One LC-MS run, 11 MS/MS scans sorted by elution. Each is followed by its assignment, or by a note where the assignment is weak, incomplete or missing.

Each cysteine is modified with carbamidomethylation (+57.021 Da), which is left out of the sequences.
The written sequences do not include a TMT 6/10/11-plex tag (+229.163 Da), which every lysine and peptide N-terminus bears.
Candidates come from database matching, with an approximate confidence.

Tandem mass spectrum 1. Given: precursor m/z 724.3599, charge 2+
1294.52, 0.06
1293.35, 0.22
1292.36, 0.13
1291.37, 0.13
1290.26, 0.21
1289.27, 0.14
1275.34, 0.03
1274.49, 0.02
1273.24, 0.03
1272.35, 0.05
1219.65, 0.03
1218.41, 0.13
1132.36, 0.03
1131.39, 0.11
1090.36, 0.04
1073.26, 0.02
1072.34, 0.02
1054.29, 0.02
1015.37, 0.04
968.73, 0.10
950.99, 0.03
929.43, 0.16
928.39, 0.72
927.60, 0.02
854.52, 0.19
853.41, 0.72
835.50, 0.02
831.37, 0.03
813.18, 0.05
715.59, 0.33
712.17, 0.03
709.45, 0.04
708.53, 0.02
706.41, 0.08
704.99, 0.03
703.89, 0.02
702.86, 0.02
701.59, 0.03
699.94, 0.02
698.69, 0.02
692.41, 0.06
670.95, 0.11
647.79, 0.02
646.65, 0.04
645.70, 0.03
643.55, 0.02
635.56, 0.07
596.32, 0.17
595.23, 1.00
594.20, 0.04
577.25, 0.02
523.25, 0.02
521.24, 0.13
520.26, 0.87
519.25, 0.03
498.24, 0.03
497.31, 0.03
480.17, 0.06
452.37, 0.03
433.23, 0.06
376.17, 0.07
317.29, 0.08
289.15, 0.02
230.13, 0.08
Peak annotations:
  376.17 y1 +K
  433.23 y2 +G
  520.26 y3 +S
  853.41 y6 +MSD
  1131.39 y8 +YD
  317.29 b1 +S
  480.17 b2 +Y
  595.23 b3 +D
  813.18 b5 +MS
  928.39 b6 +D
  1015.37 b7 +S
  1072.34 b8 +G
  835.50 y6-H2O
  577.25 b3-H2O
  1054.29 b8-H2O
  289.15 a1
  452.37 a2
  715.59 precursor-H2O^2
  521.24 y3 isotope
  596.32 b3 isotope
  854.52 y6 isotope
  929.43 b6 isotope
  1132.36 y8 isotope
Rank 1: SYDMSDSGK
Match probability: 99%

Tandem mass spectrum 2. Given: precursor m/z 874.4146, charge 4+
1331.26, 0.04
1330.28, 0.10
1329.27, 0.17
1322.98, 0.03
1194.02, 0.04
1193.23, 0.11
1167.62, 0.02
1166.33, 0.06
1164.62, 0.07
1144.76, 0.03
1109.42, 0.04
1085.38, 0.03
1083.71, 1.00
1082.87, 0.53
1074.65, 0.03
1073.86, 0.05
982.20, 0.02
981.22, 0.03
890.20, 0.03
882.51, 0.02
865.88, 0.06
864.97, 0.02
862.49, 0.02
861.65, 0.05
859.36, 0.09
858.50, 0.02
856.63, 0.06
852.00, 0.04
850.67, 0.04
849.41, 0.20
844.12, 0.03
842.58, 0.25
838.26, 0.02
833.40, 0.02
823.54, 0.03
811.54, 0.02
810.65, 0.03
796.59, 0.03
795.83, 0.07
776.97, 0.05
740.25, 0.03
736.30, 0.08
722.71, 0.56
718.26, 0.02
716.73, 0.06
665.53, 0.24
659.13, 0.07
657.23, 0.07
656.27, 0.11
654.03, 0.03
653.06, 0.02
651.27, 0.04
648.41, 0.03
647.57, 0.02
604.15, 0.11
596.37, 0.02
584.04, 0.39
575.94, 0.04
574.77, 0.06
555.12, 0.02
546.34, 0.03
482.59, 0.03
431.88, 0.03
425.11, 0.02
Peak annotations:
  849.41 y5
  604.15 y6^2 +K
  1082.87 y15^2
  722.71 y15^3
  1164.62 y16^2 +Y
  1193.23 y17^2 +G
  736.30 b4
  1109.42 b8
  584.04 b9^2 +G
  1329.27 b10 +Y
  858.50 b13^2 +PCE
  665.53 b10^2 or b3
  1330.28 b10 isotope
Rank 1: M[Oxidation]CQASGTQGYPCEGTGEEVKPCSEK as its M+1 isotope
Match probability: 99%

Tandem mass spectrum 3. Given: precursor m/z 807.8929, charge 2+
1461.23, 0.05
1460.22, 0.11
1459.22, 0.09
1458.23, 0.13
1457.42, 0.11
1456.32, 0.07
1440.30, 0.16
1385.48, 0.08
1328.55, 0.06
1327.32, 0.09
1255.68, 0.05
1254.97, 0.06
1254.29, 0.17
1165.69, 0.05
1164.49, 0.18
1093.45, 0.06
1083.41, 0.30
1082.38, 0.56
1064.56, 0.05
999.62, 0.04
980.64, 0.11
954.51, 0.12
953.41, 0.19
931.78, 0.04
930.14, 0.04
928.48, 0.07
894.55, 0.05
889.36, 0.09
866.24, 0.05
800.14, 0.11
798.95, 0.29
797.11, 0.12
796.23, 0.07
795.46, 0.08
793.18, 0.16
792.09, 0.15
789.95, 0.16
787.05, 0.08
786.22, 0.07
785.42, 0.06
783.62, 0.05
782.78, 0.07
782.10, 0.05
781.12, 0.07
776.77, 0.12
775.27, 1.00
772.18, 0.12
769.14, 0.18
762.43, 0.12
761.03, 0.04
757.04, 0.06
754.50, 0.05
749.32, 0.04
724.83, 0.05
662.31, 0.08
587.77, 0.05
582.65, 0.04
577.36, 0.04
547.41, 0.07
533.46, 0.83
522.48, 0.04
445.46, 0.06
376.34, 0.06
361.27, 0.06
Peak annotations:
  795.46 y6
  866.24 y7 +A
  953.41 y8 +S
  1082.38 y9 +E
  1254.29 y11 +GD
  361.27 b1 +M
  533.46 b3 +GD
  662.31 b4 +E
  749.32 b5 +S
  1093.45 b8 +ACI
  1164.49 b9 +A
  1327.32 b10 +Y
  1064.56 y9-H2O
  798.95 precursor-H2O^2
  954.51 y8 isotope
  1083.41 y9 isotope
Rank 1: MGDESACIAYIR
Match probability: 99%

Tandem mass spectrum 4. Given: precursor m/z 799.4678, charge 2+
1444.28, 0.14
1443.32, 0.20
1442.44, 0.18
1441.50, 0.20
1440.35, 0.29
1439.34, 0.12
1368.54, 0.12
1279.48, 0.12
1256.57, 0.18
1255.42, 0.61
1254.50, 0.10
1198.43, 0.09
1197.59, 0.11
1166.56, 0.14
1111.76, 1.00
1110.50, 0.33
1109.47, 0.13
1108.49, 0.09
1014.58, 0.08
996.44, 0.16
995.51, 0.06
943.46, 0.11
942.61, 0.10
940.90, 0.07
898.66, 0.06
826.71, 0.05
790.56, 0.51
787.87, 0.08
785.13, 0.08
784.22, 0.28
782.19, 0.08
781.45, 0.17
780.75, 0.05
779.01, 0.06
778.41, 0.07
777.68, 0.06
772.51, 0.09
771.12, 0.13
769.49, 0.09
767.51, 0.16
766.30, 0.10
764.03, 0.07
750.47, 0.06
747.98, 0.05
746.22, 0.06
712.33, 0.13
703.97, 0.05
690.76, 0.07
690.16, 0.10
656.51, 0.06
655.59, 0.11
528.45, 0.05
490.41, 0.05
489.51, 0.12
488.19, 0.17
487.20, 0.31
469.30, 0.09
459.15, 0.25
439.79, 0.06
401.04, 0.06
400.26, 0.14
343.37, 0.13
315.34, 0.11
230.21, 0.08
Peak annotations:
  942.61 y10
  1110.50 y12 +PA
  1197.59 y13 +S
  1254.50 y14 +G
  343.37 b1 +L
  400.26 b2 +G
  487.20 b3 +S
  655.59 b5 +PA
  712.33 b6 +G
  1108.49 b10
  996.44 y11-NH3
  469.30 b3-H2O
  315.34 a1
  459.15 a3
  781.45 b7-H2O or y8-NH3
  656.51 b5 isotope
  1198.43 y13 isotope
Rank 1: LGSPAGSPVLGISGR as its M+1 isotope
Match probability: 99%

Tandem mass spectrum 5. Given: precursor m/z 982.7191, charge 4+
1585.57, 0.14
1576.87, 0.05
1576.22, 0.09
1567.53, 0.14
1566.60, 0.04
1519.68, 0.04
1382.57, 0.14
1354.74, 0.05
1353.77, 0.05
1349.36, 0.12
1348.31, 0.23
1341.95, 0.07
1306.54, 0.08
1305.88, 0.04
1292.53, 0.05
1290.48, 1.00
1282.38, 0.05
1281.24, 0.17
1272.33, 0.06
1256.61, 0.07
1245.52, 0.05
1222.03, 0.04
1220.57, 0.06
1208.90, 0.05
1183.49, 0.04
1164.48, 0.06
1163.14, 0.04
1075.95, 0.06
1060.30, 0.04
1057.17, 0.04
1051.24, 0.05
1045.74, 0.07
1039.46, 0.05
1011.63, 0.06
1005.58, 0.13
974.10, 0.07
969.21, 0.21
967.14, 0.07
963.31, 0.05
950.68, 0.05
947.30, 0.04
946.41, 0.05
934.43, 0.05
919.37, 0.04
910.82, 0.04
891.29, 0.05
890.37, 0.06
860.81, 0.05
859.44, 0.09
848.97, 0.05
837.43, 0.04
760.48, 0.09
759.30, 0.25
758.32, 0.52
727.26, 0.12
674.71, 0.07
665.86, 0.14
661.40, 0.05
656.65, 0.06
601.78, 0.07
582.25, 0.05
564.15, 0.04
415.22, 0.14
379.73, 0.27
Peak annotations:
  564.15 y4
  661.40 y5 +P
  758.32 y6 +P
  379.73 y6^2
  859.44 y7 +T
  946.41 y8 +S
  1245.52 y11 +NAN
  1045.74 y20^2
  1290.48 y25^2
  1382.57 y27^2 +GQ
  415.22 b2 +GQ
  727.26 b6
  890.37 b7 +Y
  1005.58 b8 +D
  1220.57 b11 +GTG
  1348.31 b12 +Q
  1256.61 b24^2
  1281.24 y25-H2O^2
  1576.22 b31-H2O^2
  1585.57 b31^2 or b15-H2O
  759.30 y6 isotope
  1349.36 b12 isotope
Rank 1: GQPGSAYDGTGQPSAAYLSMSQGAVANANSTPPPYER as its M+1 isotope
Match probability: 90%

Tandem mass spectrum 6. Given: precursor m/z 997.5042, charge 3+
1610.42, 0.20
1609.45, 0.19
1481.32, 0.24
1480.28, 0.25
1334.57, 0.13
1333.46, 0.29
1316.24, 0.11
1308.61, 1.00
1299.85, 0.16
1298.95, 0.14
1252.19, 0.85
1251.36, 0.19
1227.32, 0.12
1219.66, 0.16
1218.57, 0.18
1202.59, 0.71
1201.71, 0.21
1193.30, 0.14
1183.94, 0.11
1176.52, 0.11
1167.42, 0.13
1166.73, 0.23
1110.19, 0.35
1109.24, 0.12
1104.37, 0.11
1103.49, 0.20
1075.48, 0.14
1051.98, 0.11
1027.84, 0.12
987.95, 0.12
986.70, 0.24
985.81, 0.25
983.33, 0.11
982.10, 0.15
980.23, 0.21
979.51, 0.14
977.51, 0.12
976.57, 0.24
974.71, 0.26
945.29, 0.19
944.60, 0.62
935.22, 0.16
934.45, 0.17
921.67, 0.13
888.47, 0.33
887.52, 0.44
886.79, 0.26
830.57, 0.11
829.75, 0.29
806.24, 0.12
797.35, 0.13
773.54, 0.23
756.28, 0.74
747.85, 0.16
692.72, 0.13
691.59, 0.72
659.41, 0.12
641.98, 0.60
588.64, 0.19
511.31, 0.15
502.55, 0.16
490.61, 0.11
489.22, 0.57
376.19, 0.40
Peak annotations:
  376.19 y1 +K
  489.22 y2 +L
  659.41 y4 +AV
  773.54 y5 +N
  1103.49 y8 +SQD
  1218.57 y9 +D
  1333.46 y10 +D
  985.81 y15^2
  797.35 b6
  934.45 b7 +H
  641.98 b10^2 +SFN
  691.59 b11^2 +V
  756.28 b12^2 +E
  829.75 b13^2 +F
  886.79 b14^2 +D
  944.60 b15^2 +D
  1051.98 b17^2 +SQ
  1166.73 b19^2 +DN
  1251.36 b21^2 +AV
  1308.61 b22^2 +L
  976.57 y15-H2O^2
  511.31 b8^2 or b3-H2O
  1104.37 y8 isotope
  1219.66 y9 isotope
  1334.57 y10 isotope
Rank 1: SIVN[Ammonia-loss]NGHSFNVEFDDSQDNAVLK
Match probability: 35%
Next best: SIVNN[Ammonia-loss]GHSFNVEFDDSQDNAVLK [35%]
Too few site-determining ions to place the modification firmly.

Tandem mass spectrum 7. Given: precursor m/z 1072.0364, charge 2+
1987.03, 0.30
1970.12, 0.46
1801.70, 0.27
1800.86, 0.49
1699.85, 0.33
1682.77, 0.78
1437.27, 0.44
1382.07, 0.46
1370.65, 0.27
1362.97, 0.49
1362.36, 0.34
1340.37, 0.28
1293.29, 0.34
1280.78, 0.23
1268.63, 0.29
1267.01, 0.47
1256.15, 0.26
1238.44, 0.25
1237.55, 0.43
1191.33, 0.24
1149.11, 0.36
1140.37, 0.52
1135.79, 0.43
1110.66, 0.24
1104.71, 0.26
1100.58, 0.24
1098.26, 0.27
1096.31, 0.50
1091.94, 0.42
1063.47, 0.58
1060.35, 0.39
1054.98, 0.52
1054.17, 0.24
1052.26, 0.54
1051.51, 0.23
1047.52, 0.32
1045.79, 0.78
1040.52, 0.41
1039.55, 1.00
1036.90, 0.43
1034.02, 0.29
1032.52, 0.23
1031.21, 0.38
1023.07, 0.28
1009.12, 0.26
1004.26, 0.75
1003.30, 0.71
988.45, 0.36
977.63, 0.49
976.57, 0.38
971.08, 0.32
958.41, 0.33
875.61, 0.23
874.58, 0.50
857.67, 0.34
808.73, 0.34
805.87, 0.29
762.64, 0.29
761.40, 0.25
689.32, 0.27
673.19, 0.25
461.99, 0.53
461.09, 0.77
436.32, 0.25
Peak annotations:
  461.09 y4
  689.32 y6 +LD
  976.57 y9 +SSL
  1268.63 y11 +EY
  761.40 b4
  874.58 b5 +L
  1003.30 b6 +E
  1340.37 b9 +YSS
  436.32 y8-H2O^2
  875.61 b5 isotope
Rank 1: LCEELEYSSLLDQASR as its M+1 isotope
Match probability: 70%

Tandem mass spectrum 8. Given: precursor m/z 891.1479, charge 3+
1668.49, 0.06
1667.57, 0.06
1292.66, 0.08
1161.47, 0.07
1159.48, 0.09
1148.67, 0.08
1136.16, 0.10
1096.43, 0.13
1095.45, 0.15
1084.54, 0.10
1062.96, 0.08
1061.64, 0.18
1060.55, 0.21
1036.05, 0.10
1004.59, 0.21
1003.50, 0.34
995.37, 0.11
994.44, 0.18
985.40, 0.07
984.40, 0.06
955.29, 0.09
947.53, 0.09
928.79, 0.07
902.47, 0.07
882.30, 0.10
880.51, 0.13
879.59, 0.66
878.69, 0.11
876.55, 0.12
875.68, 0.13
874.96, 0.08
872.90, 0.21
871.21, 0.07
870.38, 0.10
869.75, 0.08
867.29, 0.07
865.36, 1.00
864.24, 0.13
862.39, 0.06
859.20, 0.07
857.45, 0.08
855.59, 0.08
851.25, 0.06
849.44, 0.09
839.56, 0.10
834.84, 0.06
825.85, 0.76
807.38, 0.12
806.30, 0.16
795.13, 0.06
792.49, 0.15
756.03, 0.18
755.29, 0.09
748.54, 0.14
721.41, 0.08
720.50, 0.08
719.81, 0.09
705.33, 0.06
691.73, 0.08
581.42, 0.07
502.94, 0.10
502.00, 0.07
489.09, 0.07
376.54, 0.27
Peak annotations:
  705.33 y4
  792.49 y5 +S
  849.44 y6 +G
  1003.50 y8 +PG
  1060.55 y9 +G
  1161.47 y10 +T
  581.42 y10^2
  994.44 b6
  1095.45 b7 +T
  719.81 b10^2 +PVF
  755.29 b11^2 +A
  806.30 b12^2 +T
  985.40 y8-H2O
  879.59 y16-H2O^2
  825.85 b13-H2O^2
  902.47 b15-H2O^2
  995.37 b6 isotope
  1004.59 y8 isotope
Rank 1: CYQITVTPVFATGPGGSESLK as its M+1 isotope
Match probability: 85%
Next best: CYQ[Deamidated]ITVTPVFATGPGGSESLK [15%]
Deamidation and a 13C precursor both add about 1 Da.

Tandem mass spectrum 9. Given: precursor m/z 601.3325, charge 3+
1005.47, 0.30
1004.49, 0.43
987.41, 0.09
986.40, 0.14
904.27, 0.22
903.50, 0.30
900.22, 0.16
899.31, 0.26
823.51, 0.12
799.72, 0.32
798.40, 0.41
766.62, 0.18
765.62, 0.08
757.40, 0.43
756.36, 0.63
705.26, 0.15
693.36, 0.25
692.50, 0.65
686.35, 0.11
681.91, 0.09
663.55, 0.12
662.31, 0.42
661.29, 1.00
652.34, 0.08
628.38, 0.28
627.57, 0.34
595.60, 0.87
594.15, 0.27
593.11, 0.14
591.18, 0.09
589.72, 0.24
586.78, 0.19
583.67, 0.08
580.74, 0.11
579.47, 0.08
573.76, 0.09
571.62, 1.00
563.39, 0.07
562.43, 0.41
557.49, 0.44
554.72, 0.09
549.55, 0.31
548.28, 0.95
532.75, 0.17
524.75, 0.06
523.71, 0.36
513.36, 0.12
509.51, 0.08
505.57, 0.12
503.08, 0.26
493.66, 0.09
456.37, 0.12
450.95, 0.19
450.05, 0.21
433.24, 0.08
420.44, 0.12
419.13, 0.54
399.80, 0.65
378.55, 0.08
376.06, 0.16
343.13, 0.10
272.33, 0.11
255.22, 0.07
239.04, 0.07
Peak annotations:
  419.13 y3 +FPR
  548.28 y4 +E
  661.29 y5 +L
  798.40 y6 +H
  399.80 y6^2
  899.31 y7 +T
  523.71 y8^2 +F
  343.13 b1 +L
  456.37 b2 +L
  513.36 b3 +G
  756.36 b5 +NE
  903.50 b6 +F
  1004.49 b7 +T
  571.62 b8^2 +H
  692.50 b10^2 +LE
  255.22 y2-NH3
  579.47 y9-H2O^2
  562.43 b8-H2O^2
  595.60 precursor-H2O^3
  662.31 y5 isotope
  900.22 y7 isotope
  1005.47 b7 isotope
Rank 1: LLGNEFTHLEFPR
Match probability: 99%

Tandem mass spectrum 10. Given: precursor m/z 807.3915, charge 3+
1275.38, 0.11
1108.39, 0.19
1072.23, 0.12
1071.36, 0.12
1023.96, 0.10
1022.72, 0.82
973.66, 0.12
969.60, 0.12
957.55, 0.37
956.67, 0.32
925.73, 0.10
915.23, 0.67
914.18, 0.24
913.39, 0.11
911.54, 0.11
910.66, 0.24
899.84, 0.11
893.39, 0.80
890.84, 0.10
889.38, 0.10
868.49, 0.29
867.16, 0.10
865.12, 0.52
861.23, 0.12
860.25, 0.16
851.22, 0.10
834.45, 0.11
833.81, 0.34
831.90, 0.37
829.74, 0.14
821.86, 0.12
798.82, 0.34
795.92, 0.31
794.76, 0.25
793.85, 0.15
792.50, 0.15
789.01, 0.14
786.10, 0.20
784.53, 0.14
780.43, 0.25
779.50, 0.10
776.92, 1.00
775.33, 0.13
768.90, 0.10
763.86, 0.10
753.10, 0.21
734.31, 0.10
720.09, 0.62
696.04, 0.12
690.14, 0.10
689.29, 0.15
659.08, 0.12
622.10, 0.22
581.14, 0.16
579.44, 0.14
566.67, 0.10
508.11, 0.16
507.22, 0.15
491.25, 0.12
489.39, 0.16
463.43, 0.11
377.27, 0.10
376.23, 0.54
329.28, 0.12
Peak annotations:
  376.23 y1 +K
  507.22 y2 +M
  622.10 y3 +D
  753.10 y4 +M
  868.49 y5 +D
  491.25 y6^2 +L
  1275.38 b9
  720.09 b10^2 +Y
  833.81 b12^2 +LD
  956.67 b14^2 +MD
  1022.72 b15^2 +M
  851.22 y5-NH3
  915.23 b6-H2O
  377.27 y1 isotope
Rank 1: SFDPQENLDYLDMDMK as its M+1 isotope
Match probability: 70%
Next best: SFDPQEN[Deamidated]LDYLDMDMK [20%]
Deamidation and a 13C precursor both add about 1 Da.

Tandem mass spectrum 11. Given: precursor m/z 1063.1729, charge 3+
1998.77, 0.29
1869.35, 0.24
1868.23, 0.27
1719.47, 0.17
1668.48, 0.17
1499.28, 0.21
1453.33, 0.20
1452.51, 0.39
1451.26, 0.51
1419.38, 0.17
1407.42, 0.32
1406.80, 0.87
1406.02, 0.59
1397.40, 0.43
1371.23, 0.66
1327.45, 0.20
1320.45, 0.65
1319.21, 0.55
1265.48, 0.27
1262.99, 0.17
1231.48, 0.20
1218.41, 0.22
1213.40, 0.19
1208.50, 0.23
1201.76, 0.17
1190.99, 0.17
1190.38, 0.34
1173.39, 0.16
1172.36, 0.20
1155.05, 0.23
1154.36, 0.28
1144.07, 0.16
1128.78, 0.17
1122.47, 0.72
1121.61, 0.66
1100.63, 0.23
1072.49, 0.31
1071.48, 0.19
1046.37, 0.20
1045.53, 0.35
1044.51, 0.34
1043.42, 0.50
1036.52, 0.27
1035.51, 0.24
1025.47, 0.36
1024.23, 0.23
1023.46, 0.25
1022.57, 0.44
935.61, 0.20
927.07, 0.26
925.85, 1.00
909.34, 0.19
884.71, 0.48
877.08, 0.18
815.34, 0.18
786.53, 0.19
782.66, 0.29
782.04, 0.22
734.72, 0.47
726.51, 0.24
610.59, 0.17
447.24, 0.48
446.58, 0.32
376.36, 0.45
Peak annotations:
  376.36 y1 +K
  447.24 y2 +A
  1043.42 y7
  1190.38 y8 +F
  909.34 b6
  1022.57 b7 +L
  1121.61 b8 +V
  1208.50 b9 +S
  1265.48 b10 +G
  726.51 b11^2 +W
  884.71 b14^2 +SET
  1072.49 b17^2 +VEF
  1231.48 b20^2 +CTG
  1406.02 b23^2 +DYA
  1172.36 y8-H2O
  1023.46 b7 isotope
  1044.51 y7 isotope
  1173.39 y8-H2O isotope
Rank 1: QSDGEYLVSGWSETVEFCTGDYAK as its M+1 isotope
Match probability: 99%

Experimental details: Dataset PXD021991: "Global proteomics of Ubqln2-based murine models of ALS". Organisms in this study: Homo sapiens and Mus musculus. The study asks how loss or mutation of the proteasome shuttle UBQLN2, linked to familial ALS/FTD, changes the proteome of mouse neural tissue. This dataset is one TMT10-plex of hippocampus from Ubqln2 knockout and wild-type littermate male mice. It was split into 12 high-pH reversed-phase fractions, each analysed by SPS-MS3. Experimental condition: material: hippocampus; tmt channels: Ubqln2 knockout and wild type littermates mixed; method: TMT10-plex SPS-MS3, Orbitrap Fusion; fraction: 1. The sample was digested using trypsin. Dissociation method: CID. Fragment m/z values are accurate only to about 0.5.